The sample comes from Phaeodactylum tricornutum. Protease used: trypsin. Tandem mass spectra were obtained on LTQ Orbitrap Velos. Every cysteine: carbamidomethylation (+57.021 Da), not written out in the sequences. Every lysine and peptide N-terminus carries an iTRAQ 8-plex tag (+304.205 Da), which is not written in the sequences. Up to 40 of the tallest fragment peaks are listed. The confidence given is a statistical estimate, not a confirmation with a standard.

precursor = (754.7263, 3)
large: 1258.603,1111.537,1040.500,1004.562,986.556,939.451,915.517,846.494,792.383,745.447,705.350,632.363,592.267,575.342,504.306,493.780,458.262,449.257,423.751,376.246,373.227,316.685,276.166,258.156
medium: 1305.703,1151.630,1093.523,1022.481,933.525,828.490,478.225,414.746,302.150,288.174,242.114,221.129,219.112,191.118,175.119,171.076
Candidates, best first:
* AQAGLTSAFATFSLNSDTR (prob. 99%)
PTMs: only the fixed ones | Formula: C91[13C]7H156N27[15N]O33 | Calculated monoisotopic mass: 2261.1595 Da | Share of listed intensity explained: 73% | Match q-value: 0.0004 | Source protein: LMBR1-like membrane protein (PHATRDRAFT_30810, B7GCP5) | Protein positions: 301-319 | Taxon: Phaeodactylum tricornutum | Observed mass: 2261.157 Da
Ions assigned: 175.119 y1, 191.118 AF-CO internal, 219.112 AF internal, 258.156 y2-H2O, 276.166 y2, 376.246 b1, 478.225 y4, 504.306 b2, 575.342 b3, 592.267 y5, 632.363 b4, 705.350 y6, 745.447 b5, 792.383 y7, 828.490 b6-H2O, 846.494 b6, 915.517 b7-H2O, 933.525 b7, 939.451 y8, 986.556 b8-H2O, 1004.562 b8, 1022.481 y9-H2O, 1040.500 y9, 1093.523 y10-H2O, 1111.537 y10, 1151.630 b9, 1258.603 y11, 1305.703 b11-H2O